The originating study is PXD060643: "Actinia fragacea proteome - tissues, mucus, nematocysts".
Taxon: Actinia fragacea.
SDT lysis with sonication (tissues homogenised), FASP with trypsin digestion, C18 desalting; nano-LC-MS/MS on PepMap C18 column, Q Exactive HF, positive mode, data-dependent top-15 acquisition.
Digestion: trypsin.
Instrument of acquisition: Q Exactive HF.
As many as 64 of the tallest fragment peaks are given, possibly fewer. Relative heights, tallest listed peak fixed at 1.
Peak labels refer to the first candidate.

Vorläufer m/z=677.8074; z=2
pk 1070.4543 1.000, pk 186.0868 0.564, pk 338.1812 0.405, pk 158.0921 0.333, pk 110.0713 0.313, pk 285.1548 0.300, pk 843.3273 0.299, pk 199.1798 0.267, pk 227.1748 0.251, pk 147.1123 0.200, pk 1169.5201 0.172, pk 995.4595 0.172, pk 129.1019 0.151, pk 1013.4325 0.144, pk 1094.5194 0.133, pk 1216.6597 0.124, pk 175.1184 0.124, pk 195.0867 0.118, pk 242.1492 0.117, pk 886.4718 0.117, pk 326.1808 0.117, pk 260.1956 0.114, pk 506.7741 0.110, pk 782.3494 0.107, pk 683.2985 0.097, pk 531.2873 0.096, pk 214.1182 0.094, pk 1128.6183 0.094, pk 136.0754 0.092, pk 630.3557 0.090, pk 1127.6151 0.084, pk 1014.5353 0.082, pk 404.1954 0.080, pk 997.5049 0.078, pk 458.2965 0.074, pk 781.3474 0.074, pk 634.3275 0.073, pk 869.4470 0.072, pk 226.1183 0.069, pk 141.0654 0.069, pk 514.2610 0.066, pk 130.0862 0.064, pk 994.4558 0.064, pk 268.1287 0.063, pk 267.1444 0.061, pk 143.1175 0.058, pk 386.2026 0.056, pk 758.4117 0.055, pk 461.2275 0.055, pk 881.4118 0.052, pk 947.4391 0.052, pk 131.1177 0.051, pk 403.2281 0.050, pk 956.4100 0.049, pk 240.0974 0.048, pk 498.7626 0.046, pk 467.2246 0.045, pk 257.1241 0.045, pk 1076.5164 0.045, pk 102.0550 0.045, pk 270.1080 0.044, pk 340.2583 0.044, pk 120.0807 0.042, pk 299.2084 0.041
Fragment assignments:
ion	m/z
y9	1070.4543
b2	186.0868
y2	338.1812
a2	158.0921
b3	285.1548
y6	843.3273
y10	1169.5201
y8	1013.4325
y1	175.1184
y5	683.2985
internal-VGG	214.1182
immonium Y	136.0754
b3-NH3	268.1287
b3-H2O	267.1444
y7	956.4100
immonium E	102.0550
Rank 1: NAVGGIC[Carbamidomethyl]TEDYR
Chance of being right: 99%
Chemical formula: C55H87N17O21S | Precursor mass error: +1.4 ppm | Intensity explained: 46% | Cleavages seen: 8 of 11 | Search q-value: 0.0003 | Protein match: ADAM 17-like protease isoform X1 (LOC116292316, A0A6P8HGC5) | Protein positions: 338-349